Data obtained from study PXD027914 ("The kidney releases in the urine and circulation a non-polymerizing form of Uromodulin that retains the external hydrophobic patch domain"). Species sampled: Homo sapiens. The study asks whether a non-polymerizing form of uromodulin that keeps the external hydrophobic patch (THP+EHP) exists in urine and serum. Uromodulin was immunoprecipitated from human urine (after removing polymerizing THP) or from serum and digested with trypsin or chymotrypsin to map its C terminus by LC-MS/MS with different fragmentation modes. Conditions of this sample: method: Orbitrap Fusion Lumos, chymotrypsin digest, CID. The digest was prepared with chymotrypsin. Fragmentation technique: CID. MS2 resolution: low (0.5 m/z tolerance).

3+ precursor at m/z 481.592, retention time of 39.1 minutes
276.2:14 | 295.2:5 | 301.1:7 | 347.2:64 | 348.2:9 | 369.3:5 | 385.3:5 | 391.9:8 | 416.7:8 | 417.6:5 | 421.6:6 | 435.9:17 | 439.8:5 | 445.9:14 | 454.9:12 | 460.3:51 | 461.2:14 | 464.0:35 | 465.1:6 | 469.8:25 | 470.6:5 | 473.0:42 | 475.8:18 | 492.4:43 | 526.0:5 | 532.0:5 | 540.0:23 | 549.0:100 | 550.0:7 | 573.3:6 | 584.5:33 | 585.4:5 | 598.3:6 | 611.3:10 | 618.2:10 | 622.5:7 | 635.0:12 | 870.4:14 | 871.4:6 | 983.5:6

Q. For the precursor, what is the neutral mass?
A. 1441.754 Da, where the mass equals 3 times (m/z − 1.00728).

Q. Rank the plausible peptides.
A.
* RIDPESGDLIATR (secure)

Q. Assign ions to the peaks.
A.
276.2	y2
347.2	y3
369.3	b7-18^2+
385.3	b3
416.7	y8^2+
435.9	b8^2+
460.3	y4
461.2	y4 M+1
475.8	parent-18^3+
492.4	b9^2+
540.0	b10-18^2+
549.0	b10^2+
573.3	y5
584.5	b11^2+
611.3	b5
635.0	b12^2+ or y12-18^2+
870.4	b8
871.4	b8 M+1
983.5	b9